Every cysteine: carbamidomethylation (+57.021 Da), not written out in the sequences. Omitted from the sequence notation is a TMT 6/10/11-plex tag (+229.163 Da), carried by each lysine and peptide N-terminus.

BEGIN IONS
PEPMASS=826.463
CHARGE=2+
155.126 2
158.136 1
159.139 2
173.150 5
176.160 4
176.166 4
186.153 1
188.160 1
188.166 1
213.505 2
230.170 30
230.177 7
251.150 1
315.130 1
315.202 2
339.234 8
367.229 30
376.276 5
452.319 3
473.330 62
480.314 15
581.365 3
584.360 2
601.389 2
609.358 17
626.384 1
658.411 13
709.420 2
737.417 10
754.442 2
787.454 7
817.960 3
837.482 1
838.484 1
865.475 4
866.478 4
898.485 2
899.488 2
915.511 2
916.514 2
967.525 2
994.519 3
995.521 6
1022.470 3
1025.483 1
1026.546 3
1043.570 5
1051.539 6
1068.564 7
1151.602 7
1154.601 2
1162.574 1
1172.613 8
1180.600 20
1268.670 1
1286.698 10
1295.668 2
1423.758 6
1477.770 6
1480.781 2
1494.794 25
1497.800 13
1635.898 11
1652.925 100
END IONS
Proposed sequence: HLEQQEGQPK (99%)
Modified residues: only the fixed ones
Calculated mass: 1650.9095 Da
Intensity explained: 48%
Bond coverage: 9 of 9
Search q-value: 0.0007
From protein: Involucrin (IVL, P07476)
Location: 315-324
Organism: Homo sapiens
Observed mass: 1650.911 Da
Explained peaks: 230.17: cleaved tag, 315.13: int. QEG, 339.23: a1, 367.23: b1, 376.28: y1, 452.32: a2, 473.33: y2, 480.31: b2, 581.37: a3, 584.36: y3-NH3, 601.39: y3, 609.36: b3, 658.41: y4, 709.42: a4, 737.42: b4, 787.45: y5, 837.48: a5, 865.48: b5, 898.49: y6-NH3, 915.51: y6, 994.52: b6, 1026.55: y7-NH3, 1043.57: y7, 1051.54: b7, 1154.60: y8-H2O, 1162.57: b8-NH3, 1172.61: y8, 1268.67: y9-NH3

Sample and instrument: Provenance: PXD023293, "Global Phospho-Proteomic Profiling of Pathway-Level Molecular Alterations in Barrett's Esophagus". The biological source of the sample is Homo sapiens. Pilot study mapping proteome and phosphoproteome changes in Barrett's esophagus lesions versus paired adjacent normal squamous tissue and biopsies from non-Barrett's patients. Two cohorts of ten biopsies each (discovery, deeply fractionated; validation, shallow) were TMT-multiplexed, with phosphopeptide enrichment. Peptides were produced with trypsin as the protease. Data acquired on Q Exactive HF-X. Fragment m/z values are singly charged equivalents where a charge could be assigned, and as recorded otherwise.